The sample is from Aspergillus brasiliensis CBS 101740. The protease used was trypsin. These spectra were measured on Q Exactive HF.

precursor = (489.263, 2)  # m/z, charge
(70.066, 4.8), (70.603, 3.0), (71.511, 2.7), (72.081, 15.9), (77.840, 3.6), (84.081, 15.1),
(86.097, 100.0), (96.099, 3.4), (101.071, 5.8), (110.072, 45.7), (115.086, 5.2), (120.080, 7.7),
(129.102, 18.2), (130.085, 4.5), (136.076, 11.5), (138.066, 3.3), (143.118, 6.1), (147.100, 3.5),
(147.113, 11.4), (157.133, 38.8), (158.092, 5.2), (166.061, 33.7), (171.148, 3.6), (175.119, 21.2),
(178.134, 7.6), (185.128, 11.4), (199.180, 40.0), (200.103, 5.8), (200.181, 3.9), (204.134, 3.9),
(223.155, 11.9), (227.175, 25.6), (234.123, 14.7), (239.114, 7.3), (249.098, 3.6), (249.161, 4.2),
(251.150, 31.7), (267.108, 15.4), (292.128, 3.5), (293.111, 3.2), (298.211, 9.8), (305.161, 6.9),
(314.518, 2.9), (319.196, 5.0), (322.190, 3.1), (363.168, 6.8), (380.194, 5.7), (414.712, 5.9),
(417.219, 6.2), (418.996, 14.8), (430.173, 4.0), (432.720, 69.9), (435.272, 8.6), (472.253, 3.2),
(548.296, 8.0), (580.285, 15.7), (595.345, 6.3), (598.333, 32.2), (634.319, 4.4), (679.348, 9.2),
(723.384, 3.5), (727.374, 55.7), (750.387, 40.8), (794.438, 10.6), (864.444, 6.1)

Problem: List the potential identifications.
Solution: IHEYLFR - 0.99

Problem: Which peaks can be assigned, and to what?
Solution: 175.12 is y(1) | 322.19 is y(2) | 435.27 is y(3) | 598.33 is y(4) | 727.37 is y(5) | 864.44 is y(6) | 432.72 is y(6)^2 | 251.15 is b(2) | 380.19 is b(3) | 158.09 is y(1)-17 | 305.16 is y(2)-17 | 223.16 is a(2) | 239.11 is internal HE-28 | 249.10 is internal HE-18 | 267.11 is internal HE | 293.11 is internal EY | 430.17 is internal HEY | 86.10 is Imm-L/I | 110.07 is Imm-H | 120.08 is Imm-F | 136.08 is Imm-Y